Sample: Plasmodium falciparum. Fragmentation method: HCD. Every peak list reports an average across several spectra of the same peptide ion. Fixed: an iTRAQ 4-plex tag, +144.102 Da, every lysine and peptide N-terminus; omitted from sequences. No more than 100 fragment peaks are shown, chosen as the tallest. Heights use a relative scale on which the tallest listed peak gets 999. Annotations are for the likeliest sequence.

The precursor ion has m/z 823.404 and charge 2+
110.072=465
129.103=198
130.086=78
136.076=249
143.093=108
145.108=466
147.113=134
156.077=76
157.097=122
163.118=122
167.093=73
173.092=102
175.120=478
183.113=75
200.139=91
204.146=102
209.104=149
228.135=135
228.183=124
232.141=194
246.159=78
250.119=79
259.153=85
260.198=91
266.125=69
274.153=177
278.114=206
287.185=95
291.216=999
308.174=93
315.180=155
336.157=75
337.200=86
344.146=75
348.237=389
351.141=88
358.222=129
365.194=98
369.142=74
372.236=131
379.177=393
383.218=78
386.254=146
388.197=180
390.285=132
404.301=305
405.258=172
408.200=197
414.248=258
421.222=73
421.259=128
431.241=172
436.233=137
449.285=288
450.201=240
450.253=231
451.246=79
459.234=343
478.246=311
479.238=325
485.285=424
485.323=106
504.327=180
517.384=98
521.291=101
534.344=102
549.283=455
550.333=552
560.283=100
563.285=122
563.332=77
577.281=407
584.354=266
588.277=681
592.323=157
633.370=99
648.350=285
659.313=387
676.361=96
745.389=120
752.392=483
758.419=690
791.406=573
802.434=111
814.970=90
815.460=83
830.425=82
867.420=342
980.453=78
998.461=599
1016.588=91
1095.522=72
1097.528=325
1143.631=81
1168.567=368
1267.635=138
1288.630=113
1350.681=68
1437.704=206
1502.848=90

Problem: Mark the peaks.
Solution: 291.216 y1 | 348.237 y2 | 449.285 y3 | 550.333 y4 | 752.392 y6 | 867.420 y7 | 998.461 y8 | 1097.528 y9 | 1168.567 y10 | 1267.635 y11 | 232.141 b1 | 379.177 b2 | 478.246 b3 | 549.283 b4 | 648.350 b5 | 980.453 y8-H2O | 1350.681 y12-CH4SO | 315.180 b2-CH4SO | 414.248 b3-CH4SO | 485.285 b4-CH4SO | 584.354 b5-CH4SO | 830.425 b7-CH4SO | 204.146 a1 | 450.253 a3 | 521.291 a4 | 791.406 prec-CH4SO++ | 145.108 tag ion

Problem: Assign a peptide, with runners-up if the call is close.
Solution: {"SM(ox)VAVMDSDTTGK": "very high"}

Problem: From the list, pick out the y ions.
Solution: y1, y2, y3, y4, y6, y7, y8, y9, y10 and y11.

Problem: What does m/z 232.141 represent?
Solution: The signal at m/z 232.141 is annotated b1: the first residue (S), charge 1+.

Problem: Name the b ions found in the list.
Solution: b1, b2, b3, b4 and b5.